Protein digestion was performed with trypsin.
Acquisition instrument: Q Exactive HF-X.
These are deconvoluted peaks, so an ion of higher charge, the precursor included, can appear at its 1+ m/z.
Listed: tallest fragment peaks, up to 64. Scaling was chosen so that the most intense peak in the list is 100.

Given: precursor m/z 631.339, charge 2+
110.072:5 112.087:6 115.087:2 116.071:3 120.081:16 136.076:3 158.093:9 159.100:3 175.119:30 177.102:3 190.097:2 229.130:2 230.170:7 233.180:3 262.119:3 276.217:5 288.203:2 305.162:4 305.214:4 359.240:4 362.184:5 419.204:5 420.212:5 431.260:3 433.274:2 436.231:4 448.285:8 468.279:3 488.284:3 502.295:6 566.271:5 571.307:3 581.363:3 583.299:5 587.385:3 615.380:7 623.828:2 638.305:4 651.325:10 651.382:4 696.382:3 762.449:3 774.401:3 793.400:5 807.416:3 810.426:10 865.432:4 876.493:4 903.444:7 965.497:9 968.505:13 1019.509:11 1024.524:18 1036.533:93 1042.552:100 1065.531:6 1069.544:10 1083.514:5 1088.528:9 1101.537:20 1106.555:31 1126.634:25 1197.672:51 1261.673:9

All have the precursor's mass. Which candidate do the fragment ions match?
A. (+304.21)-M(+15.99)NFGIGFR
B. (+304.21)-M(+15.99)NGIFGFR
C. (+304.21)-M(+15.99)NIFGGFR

(+304.21)-M(+15.99)NIFGGFR, labeled C. The b and y ions that match come to 3 for A, 3 for B and 5 for C.

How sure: 99%
Identified fragments:
175.119  y1 +R
436.231  y4 +GGF
583.299  y5 +F
696.382  y6 +I
810.426  y7 +N
158.093  y1-NH3
305.162  y2-NH3
362.184  y3-NH3
419.204  y4-NH3
566.271  y5-NH3
793.400  y7-NH3
502.295  b2-CH4SO
615.380  b3-CH4SO
762.449  b4-CH4SO
876.493  b6-CH4SO
1069.544  b7-H2O
651.382  a3
1261.673  parent
112.087  R-NH3 immonium
120.081  F immonium
305.214  cleaved tag